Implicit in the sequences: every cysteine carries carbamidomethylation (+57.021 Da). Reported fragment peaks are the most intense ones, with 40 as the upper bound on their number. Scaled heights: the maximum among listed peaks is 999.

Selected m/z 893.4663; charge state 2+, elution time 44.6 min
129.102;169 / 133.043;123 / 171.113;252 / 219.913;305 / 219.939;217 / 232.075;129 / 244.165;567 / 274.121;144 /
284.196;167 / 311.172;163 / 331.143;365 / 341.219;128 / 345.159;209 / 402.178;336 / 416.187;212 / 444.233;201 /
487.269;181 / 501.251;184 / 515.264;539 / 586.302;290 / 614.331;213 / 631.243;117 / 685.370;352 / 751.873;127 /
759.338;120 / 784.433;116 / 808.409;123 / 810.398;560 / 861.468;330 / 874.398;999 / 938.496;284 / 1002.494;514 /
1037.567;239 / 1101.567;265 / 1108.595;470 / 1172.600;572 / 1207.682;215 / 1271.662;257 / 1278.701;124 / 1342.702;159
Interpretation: VALCAVAVKPEEM[+15.9949]QPK, 99%
Formula: C77H132N20O24S2
Theoretical neutral mass: 1784.9165 Da
Mass error: +0.9 ppm
Explained intensity: 87%
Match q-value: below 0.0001
Observed mass: 1784.918 Da
Residues the ladder does not order: V1-A2, P10-Q14, P15-K16
Ions assigned:
m/z 874.398: y7
m/z 1172.600: y10
m/z 244.165: y2
m/z 810.398: y7-CH4SO
m/z 515.264: b5
m/z 1002.494: y8
m/z 1108.595: y10-CH4SO
m/z 331.143: CAV internal
m/z 685.370: b7
m/z 402.178: CAVA internal
m/z 861.468: parent-CH4SO++
m/z 938.496: y8-CH4SO
m/z 1101.567: y9
m/z 1271.662: y11
m/z 171.113: b2
m/z 1037.567: y9-CH4SO
m/z 614.331: b6
m/z 345.159: ALC internal
m/z 444.233: b4
m/z 501.251: y4-H2O
m/z 487.269: a5
m/z 129.102: y1-H2O
m/z 284.196: b3
m/z 1342.702: y12
m/z 274.121: LC internal
m/z 232.075: CA internal
m/z 341.219: AVAV internal
m/z 751.873: y13++
m/z 1278.701: y12-CH4SO
m/z 808.409: y14++
m/z 133.043: C(cam) immonium
m/z 759.338: y6-H2O
m/z 631.243: PEEM[+15.9949]Q internal
m/z 784.433: b8

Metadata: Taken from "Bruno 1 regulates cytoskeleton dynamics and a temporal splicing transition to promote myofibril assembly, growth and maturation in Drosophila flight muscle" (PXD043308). Biological source: Drosophila melanogaster. Protein digestion was performed with trypsin. Spectra were acquired by HCD fragmentation; the instrument was Q Exactive HF.